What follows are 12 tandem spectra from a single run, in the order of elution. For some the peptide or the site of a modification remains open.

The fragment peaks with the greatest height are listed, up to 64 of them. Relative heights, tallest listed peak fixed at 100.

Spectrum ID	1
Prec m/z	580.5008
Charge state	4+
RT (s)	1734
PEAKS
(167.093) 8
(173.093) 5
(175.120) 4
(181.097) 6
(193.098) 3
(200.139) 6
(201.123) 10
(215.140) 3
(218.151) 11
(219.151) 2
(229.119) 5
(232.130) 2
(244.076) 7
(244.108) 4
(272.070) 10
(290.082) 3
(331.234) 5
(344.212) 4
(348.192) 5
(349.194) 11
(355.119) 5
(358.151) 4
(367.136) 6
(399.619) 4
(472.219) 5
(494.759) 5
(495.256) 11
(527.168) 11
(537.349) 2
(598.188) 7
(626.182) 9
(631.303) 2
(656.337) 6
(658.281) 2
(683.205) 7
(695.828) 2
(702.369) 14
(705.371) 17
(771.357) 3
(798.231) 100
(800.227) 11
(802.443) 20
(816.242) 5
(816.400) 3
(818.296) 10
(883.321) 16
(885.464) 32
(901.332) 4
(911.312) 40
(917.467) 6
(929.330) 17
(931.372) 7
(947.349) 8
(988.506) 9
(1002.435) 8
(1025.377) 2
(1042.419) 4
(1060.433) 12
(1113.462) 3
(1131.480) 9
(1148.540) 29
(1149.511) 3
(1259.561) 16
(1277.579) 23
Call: EC(cam)C(cam)H(cam)GDLLEC(cam)ADDRAELAK
Confidence: favoured, 65%
Other candidates: (cam)-EC(cam)C(cam)HGDLLEC(cam)ADDRAELAK (outside chance, 5%); something else (outside chance, 30%)
The fragments leave the site open.
Fragment annotation for the leading candidate:
- b(6)-H2O, 798.231
- b(7)-H2O, 911.312
- y(10), 1148.540
- y(11), 1277.579
- y(7), 802.443
- b(7), 929.330
- y(11)-H2O, 1259.561
- int(C(cam)H(cam)GD), 527.168
- y(2), 218.151
- y(2)-NH3, 201.123
- b(2)-H2O, 272.070
- b(4)-H2O, 626.182
- y(9), 988.506
- b(5)-H2O, 683.205
- y(2)-H2O, 200.139
- int(H(cam)GD), 367.136
- y(8), 917.467
- int(C(cam)H(cam)), 355.119
- b(6), 816.242
- y(9)++, 494.759
- int(DRAE), 472.219
- y(3), 331.234
- int(DL), 229.119
- b(8), 1042.419
- b(6)-H2O++, 399.619
- a(7), 901.332
- y(6)++, 344.212
- b(2), 290.082
- y(12)++, 695.828

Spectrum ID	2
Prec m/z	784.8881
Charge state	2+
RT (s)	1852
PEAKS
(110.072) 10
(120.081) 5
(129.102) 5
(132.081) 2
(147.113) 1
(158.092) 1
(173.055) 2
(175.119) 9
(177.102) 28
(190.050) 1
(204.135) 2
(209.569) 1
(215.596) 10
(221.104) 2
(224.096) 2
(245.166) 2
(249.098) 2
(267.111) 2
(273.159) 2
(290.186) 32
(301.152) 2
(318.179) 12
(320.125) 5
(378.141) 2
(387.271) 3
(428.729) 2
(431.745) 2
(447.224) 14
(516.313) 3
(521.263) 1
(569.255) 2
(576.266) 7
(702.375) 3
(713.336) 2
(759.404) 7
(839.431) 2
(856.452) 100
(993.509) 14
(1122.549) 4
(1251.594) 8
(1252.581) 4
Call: (cam)-FLEEHPGGEEVLR
Confidence: favoured, 70%
Other candidates: something else (outside chance, 30%)
Fragment annotation:
- y(8), 856.452
- a(2), 290.186
- a(1), 177.102
- y(9), 993.509
- b(3), 447.224
- b(2), 318.179
- H immonium, 110.072
- y(1), 175.119
- y(11), 1251.594
- b(4), 576.266
- y(7), 759.404
- F immonium, 120.081
- y(10), 1122.549
- y(4), 516.313
- y(6), 702.375
- y(3), 387.271
- int(EH), 267.111
- y(8)-NH3, 839.431
- int(PGGEEV), 569.255
- y(8)++, 428.729
- int(EH-H2O), 249.098
- y(1)-NH3, 158.092

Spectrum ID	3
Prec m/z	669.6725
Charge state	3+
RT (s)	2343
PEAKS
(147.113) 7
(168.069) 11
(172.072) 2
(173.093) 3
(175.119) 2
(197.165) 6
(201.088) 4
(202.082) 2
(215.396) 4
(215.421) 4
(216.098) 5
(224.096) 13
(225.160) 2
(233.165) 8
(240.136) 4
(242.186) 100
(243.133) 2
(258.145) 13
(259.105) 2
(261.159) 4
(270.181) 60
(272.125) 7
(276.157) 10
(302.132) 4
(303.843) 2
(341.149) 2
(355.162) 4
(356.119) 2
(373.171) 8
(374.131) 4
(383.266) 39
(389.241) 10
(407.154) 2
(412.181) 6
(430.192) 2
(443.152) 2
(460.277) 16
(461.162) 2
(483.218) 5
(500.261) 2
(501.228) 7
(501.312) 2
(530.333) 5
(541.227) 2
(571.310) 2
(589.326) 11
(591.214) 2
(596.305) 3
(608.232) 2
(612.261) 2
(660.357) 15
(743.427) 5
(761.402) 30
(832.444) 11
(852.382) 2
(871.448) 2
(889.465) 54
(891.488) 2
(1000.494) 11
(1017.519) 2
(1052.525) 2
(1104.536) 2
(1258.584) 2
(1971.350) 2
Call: (cam)-VLLFSDGNSQGATAEAIEK
Confidence: favoured, 75%
Other candidates: something else (outside chance, 25%)
Fragment annotation:
- a(2), 242.186
- b(2), 270.181
- y(9), 889.465
- b(3), 383.266
- y(7), 761.402
- y(4), 460.277
- y(6), 660.357
- y(2)-H2O, 258.145
- y(10)-NH3, 1000.494
- y(8), 832.444
- y(5), 589.326
- y(3), 389.241
- y(2), 276.157
- int(LF-CO), 233.165
- int(ATAE), 373.171
- y(1), 147.113
- int(AEA), 272.125
- b(4), 530.333
- int(SQ), 216.098
- int(AE), 201.088
- int(LF), 261.159
- int(SDGN), 374.131
- int(AT), 173.093
- int(GN), 172.072
- y(9)-H2O, 871.448
- int(GNS), 259.105
- int(FSDG), 407.154
- y(5)-H2O, 571.310
- int(IE), 243.133
- y(10), 1017.519
- int(NS), 202.082
- y(10)-H2O++, 500.261
- y(13)-NH3, 1258.584

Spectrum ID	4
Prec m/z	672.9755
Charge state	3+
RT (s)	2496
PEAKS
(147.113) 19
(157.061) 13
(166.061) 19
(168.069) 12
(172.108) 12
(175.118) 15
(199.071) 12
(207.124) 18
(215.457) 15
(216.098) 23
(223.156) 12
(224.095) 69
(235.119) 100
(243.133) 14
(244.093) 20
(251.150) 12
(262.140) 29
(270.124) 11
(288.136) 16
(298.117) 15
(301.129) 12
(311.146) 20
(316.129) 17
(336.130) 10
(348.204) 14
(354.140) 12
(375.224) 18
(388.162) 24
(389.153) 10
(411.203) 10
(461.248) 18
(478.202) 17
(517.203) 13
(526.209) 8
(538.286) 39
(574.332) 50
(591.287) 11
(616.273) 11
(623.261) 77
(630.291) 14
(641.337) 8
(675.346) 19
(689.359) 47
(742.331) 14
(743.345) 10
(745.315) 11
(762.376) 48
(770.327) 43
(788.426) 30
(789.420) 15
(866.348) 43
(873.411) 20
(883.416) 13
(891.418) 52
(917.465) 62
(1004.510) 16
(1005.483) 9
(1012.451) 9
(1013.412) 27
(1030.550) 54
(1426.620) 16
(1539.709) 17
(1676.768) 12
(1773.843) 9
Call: (cam)-ADPHLC(cam)DFLESHYLDK
Confidence: favoured, 65%
Other candidates: something else (outside chance, 35%)
Fragment annotation:
- int(PHLC(cam)D), 623.261
- y(7), 891.418
- y(6), 762.376
- int(PHLC(cam)DF), 770.327
- b(7), 866.348
- y(4), 538.286
- y(2), 262.140
- b(8), 1013.412
- int(SHY), 388.162
- a(2), 216.098
- y(7)-H2O, 873.411
- b(2), 244.093
- y(5), 675.346
- y(1), 147.113
- y(3), 375.224
- b(4), 478.202
- y(12), 1539.709
- y(11), 1426.620
- y(8), 1004.510
- int(PHL), 348.204
- y(15)+++, 630.291
- int(ESHY), 517.203
- y(13), 1676.768
- int(ESH), 354.140
- b(5), 591.287
- int(ESH-H2O), 336.130
- int(HLC(cam)D), 526.209

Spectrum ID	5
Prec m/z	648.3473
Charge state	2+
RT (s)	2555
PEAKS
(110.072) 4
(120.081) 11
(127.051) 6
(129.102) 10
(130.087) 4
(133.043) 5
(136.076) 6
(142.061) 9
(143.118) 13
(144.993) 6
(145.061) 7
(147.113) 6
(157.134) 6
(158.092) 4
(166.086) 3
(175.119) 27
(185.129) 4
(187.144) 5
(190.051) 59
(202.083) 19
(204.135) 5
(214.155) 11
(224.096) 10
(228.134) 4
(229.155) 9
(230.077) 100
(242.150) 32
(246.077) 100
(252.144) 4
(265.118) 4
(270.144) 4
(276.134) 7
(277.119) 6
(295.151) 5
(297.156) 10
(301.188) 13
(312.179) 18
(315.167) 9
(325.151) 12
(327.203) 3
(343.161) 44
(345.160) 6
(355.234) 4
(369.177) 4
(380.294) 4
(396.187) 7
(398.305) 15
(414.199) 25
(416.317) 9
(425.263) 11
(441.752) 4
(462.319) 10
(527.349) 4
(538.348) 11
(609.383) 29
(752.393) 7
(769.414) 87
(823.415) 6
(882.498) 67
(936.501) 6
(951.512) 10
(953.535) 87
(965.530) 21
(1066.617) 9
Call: (cam)-DGLALC(cam)ALIHR
Confidence: uncertain, 55%
Other candidates: D(cam)GLALC(cam)ALIHR (outside chance, 10%); something else (outside chance, 35%)
The fragments leave the site open.
Fragment annotation for the leading candidate:
- b(2), 230.077
- y(8), 953.535
- y(6), 769.414
- y(7), 882.498
- b(3), 343.161
- int(GLA), 242.150
- y(5), 609.383
- y(1), 175.119
- b(4), 414.199
- a(2), 202.083
- y(2), 312.179
- b(3)-H2O, 325.151
- y(4), 538.348
- y(3), 425.263
- a(3), 315.167
- y(9), 1066.617
- b(4)-H2O, 396.187
- a(1), 145.061
- y(6)-NH3, 752.393
- int(ALC(cam)), 345.160
- int(LA-CO), 157.134
- y(8)-NH3, 936.501
- y(2)-NH3, 295.151
- C(cam) immonium, 133.043
- H immonium, 110.072
- int(LA), 185.129
- int(GLAL), 355.234
- y(7)++, 441.752
- y(1)-NH3, 158.092

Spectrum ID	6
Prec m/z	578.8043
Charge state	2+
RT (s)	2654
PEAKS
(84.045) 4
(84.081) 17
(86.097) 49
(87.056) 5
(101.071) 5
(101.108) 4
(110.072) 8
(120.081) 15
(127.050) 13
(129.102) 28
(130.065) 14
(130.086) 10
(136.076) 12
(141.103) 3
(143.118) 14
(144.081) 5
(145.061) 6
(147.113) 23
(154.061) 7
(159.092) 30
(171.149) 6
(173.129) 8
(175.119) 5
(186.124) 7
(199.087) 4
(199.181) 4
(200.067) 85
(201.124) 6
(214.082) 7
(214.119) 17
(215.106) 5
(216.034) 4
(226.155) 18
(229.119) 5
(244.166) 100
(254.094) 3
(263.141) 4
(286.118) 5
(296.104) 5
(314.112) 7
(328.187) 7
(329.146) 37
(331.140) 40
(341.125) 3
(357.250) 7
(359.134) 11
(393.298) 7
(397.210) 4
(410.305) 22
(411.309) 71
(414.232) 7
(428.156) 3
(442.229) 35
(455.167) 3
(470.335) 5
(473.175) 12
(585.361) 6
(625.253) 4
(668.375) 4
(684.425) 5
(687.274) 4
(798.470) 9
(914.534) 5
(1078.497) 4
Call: (cam)-DWNVDLIPK
Confidence: favoured, 70%
Other candidates: something else (outside chance, 30%)
Fragment annotation:
- y(2), 244.166
- L/I immonium, 86.097
- a(2), 331.140
- int(NVD), 329.146
- int(NVDL), 442.229
- W immonium, 159.092
- y(1)-H2O, 129.102
- y(1), 147.113
- y(2)-H2O, 226.155
- K-NH3 immonium, 84.081
- b(3), 473.175
- b(2), 359.134
- y(1)-NH3, 130.086
- y(7), 798.470
- int(VDL), 328.187
- y(3), 357.250
- a(1), 145.061
- y(5), 585.361
- y(6), 684.425
- y(4), 470.335
- N immonium, 87.056
- b(5), 687.274
- K immonium, 101.108
- b(2)-H2O, 341.125
- b(3)-H2O, 455.167

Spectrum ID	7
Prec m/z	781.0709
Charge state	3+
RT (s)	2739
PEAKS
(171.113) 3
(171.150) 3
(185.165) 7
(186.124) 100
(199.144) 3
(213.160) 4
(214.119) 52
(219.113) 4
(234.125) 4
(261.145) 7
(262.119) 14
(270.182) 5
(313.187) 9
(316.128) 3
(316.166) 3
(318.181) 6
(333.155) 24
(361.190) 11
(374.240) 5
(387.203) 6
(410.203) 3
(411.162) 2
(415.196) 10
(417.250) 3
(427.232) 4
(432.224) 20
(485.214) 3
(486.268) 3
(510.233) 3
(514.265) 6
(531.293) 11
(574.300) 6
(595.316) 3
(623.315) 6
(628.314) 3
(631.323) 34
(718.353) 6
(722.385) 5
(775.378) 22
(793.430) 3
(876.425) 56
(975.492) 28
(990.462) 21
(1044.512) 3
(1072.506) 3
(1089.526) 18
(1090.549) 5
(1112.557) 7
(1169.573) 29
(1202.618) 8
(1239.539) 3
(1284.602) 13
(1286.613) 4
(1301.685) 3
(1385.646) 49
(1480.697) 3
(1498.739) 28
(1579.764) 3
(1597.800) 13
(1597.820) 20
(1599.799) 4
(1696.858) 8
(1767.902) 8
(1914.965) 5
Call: (cam)-GVVNFAVVITDGHVTGSPC(cam)GGIK
Confidence: uncertain, 55%
Other candidates: something else (uncertain, 45%)
Fragment annotation:
- a(2), 186.124
- y(9), 876.425
- b(2), 214.119
- y(14), 1385.646
- y(6), 631.323
- y(12), 1169.573
- y(15), 1498.739
- y(10), 975.492
- int(NFA), 333.155
- y(8), 775.378
- int(VNFA), 432.224
- b(22)-NH3++, 1089.526
- int(NF), 262.119
- y(13), 1284.602
- y(16), 1597.800
- int(VNF), 361.190
- b(3), 313.187
- y(18), 1767.902
- y(17), 1696.858
- y(11), 1112.557
- int(VI-CO), 185.165
- int(FAV), 318.181
- y(7), 718.353
- b(5), 574.300
- y(19), 1914.965
- y(4), 374.240
- int(AVV), 270.182
- int(NF-CO), 234.125
- b(4), 427.232
- int(VI), 213.160
- int(FA), 219.113
- int(FAVV), 417.250
- int(VV), 199.144
- b(6)-NH3, 628.314
- int(AV), 171.113
- int(VV-CO), 171.150
- b(4)-NH3, 410.203
- y(6)++, 316.166
- int(PC(cam)GGI), 485.214
- int(TDGH), 411.162

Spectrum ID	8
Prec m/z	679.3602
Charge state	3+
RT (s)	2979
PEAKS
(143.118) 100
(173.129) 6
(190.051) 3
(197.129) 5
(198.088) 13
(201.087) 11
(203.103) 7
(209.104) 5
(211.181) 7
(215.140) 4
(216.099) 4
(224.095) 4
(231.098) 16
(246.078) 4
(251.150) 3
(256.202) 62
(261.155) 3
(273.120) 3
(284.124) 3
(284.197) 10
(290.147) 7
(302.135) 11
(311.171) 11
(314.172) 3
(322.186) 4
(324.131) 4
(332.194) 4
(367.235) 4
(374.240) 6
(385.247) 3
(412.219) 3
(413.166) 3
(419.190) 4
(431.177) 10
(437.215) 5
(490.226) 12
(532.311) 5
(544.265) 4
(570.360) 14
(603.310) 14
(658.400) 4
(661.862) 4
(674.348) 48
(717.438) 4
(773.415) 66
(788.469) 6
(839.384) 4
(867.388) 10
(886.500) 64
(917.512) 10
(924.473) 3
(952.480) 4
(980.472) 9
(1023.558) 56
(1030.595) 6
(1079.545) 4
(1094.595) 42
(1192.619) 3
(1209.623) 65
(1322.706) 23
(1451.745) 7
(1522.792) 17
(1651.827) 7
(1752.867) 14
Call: (cam)-ILTEAEIDAHLVALAERD
Confidence: favoured, 65%
Other candidates: something else (outside chance, 35%)
Fragment annotation:
- a(1), 143.118
- y(7), 773.415
- y(11), 1209.623
- y(8), 886.500
- a(2), 256.202
- y(9), 1023.558
- y(6), 674.348
- y(10), 1094.595
- y(12), 1322.706
- y(14), 1522.792
- int(TE), 231.098
- y(5), 603.310
- y(16), 1752.867
- y(4), 490.226
- int(TEA), 302.135
- int(EA), 201.087
- int(TEAE), 431.177
- b(2), 284.197
- y(15), 1651.827
- y(13), 1451.745
- y(2), 290.147
- int(TE-CO), 203.103
- int(AH), 209.104
- int(IDAH), 437.215
- int(LT-H2O), 197.129
- int(AHL), 322.186
- b(3)-H2O, 367.235
- int(LT), 215.140
- y(3), 419.190
- int(DAH), 324.131
- y(12)++, 661.862
- b(3), 385.247
- int(HL), 251.150
- b(8)-H2O, 924.473
- int(AEI), 314.172
- int(TEA-H2O), 284.124
- y(2)-NH3, 273.120

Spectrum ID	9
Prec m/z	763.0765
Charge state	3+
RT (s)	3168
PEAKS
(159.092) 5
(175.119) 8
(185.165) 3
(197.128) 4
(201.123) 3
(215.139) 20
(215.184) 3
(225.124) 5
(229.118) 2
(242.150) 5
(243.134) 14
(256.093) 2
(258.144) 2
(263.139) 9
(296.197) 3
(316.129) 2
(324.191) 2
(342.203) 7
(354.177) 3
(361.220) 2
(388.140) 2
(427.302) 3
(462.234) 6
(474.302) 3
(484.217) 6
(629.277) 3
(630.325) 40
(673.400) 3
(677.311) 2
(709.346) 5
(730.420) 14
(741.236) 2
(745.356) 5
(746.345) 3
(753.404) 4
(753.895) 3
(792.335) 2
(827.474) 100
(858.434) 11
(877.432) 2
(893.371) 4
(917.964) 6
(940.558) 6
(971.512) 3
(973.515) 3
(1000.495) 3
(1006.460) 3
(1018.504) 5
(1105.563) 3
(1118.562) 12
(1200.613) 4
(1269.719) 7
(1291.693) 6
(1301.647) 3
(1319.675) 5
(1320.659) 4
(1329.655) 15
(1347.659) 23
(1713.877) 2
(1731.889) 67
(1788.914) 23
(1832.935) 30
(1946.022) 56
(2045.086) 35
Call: ELVITPEVDLSEIPGAQISVR with a sodium ion in place of a proton (+21.982 Da); the site is not settled
Confidence: probable, 90%
Other candidates: nothing close
From protein: Titin (Ttn, A2ASS6)
Residues: 29345-29365
Fragment annotation:
- y(8), 827.474
- y(16), 1731.889
- y(18), 1946.022
- y(19), 2045.086
- y(17), 1832.935
- b(12), 1347.659
- a(2), 215.139
- b(12)-H2O, 1329.655
- b(2), 243.134
- y(7), 730.420
- y(1), 175.119
- y(12), 1269.719
- b(3), 342.203
- y(9), 940.558
- b(9), 1018.504
- b(2)-H2O, 225.124
- int(QI), 242.150
- a(12), 1319.675
- y(14)++, 753.404
- b(11)-H2O, 1200.613
- int(PGAQ), 354.177
- y(6), 673.400
- int(LS), 201.123
- b(9)-H2O, 1000.495
- y(4), 474.302
- y(18)++, 973.515
- int(EV), 229.118
- b(3)-H2O, 324.191
- y(3), 361.220
- y(16)-H2O, 1713.877

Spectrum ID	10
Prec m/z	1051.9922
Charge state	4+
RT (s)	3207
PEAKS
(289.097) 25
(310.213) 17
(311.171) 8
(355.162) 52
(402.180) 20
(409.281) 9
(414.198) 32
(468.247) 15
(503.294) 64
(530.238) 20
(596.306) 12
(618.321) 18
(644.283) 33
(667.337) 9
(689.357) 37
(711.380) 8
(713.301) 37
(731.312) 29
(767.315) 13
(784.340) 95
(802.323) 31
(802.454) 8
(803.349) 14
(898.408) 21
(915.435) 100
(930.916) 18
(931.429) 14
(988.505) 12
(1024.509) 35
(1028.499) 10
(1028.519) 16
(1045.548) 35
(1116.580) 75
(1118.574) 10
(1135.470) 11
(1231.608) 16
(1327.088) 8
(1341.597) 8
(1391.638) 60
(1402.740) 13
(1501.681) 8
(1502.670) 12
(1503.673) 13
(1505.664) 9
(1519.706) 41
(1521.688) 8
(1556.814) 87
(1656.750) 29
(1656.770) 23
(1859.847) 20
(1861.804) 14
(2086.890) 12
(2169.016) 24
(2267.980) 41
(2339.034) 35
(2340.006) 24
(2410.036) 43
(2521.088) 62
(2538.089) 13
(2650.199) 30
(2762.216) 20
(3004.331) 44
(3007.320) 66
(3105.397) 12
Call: (cam)-AC(cam)LQNSAIIATPEQLQAAYEDGFHQC(cam)DAGWLADQTVR
Confidence: probable, 85%
Other candidates: something else (outside chance, 15%)
PTMs: carbamidomethylation on the N-terminus, carbamidomethylation on C2 and carbamidomethylation on C26
Chemical formula: C180H274N52O61S2
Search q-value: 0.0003
From protein: Aggrecan core protein (Acan, Q61282)
Residues: 174-210
Residues the ladder does not order: A1-C2, A7-I8, A10-L15, Y19-D21, G22-F23, G29-L31, Q34-R37
Fragment annotation:
- b(8), 915.435
- b(7)-H2O, 784.340
- y(10), 1116.580
- y(4), 503.294
- y(22)-NH3, 2521.088
- y(12), 1391.638
- int(PEQ), 355.162
- y(21), 2410.036
- y(13), 1519.706
- y(19), 2267.980
- b(6)-H2O, 713.301
- y(6), 689.357
- y(20), 2339.034
- y(9), 1045.548
- b(5), 644.283
- b(6), 731.312
- y(14), 1656.750
- b(2), 289.097
- b(8)-NH3, 898.408
- b(4), 530.238
- b(3), 402.180
- y(24)-NH3, 2762.216
- y(5), 618.321
- y(16)++, 930.916
- b(9), 1028.519
- y(11), 1231.608
- int(PEQL), 468.247
- y(22), 2538.089
- y(13)-NH3 13C, 1503.673
- y(18)-H2O, 2086.890
- int(PEQLQ), 596.306
- y(13)-NH3, 1502.670
- int(PEQLQA), 667.337
- y(13)-H2O, 1501.681

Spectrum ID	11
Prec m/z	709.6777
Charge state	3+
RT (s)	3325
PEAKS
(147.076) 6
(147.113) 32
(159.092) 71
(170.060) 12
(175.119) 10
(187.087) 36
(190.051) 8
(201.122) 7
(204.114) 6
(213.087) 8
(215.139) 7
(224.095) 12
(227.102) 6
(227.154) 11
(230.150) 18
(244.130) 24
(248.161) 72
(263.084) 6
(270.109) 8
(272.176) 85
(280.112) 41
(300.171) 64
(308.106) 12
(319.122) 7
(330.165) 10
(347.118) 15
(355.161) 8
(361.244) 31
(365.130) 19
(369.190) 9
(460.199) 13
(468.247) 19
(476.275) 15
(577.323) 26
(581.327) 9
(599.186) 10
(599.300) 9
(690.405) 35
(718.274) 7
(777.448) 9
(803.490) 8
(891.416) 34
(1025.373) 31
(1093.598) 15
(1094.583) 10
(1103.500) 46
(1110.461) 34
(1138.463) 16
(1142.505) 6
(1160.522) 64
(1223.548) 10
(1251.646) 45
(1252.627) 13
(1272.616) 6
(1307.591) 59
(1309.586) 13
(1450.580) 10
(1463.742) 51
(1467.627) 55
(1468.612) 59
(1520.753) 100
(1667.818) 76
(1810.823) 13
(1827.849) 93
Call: no peptide assigned

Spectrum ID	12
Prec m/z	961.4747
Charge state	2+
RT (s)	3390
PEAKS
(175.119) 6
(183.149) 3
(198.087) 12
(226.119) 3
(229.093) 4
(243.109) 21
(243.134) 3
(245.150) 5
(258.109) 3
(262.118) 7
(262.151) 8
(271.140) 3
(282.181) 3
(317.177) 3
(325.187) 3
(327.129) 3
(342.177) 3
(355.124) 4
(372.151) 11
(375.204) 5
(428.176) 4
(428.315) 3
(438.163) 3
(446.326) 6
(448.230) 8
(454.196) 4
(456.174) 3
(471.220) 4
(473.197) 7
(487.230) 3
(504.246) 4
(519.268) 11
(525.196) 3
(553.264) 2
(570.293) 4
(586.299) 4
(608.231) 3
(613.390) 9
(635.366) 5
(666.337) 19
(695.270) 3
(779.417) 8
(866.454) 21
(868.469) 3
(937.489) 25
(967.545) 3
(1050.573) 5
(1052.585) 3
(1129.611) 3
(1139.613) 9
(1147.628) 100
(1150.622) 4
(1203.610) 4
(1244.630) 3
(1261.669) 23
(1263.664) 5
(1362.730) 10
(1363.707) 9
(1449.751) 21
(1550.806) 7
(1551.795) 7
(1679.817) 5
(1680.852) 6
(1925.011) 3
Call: (cam)-GQETSTNPIASIFAWSR
Confidence: favoured, 70%
Other candidates: something else (outside chance, 30%)
Fragment annotation:
- y(10), 1147.628
- y(8), 937.489
- y(11), 1261.669
- y(7), 866.454
- b(2), 243.109
- y(13), 1449.751
- y(5), 666.337
- b(3), 372.151
- y(4), 519.268
- y(3), 448.230
- y(2), 262.151
- y(6), 779.417
- b(4), 473.197
- y(14), 1550.806
- y(1), 175.119
- y(9), 1050.573
- b(3)-NH3, 355.124
- b(4)-NH3, 456.174
- int(QE), 258.109
- int(NPI), 325.187
- int(PIA), 282.181
- y(10)-H2O, 1129.611

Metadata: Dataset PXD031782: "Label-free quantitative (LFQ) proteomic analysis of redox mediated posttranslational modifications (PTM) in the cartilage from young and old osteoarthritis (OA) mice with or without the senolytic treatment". Taxon: Mus musculus. The study asks whether intra-articular senolytic treatment (UBX0101, a p53/MDM2 interaction inhibitor) changes oxidative post-translational modifications (advanced glycation and lipoxidation end products) and protein abundance in knee joint cartilage of young and aged mice with surgically induced osteoarthritis. Young (10 week) and aged (19 month) male mice received anterior cruciate ligament transection and then vehicle or UBX0101 injections, and cartilage proteins were analysed by label-free proteomics. The sample: strain: C57BL/6; material: knee joint cartilage; health: osteoarthritis (anterior cruciate ligament transection). Digestion of the proteins employed trypsin. The mass spectrometer was Q Exactive HF.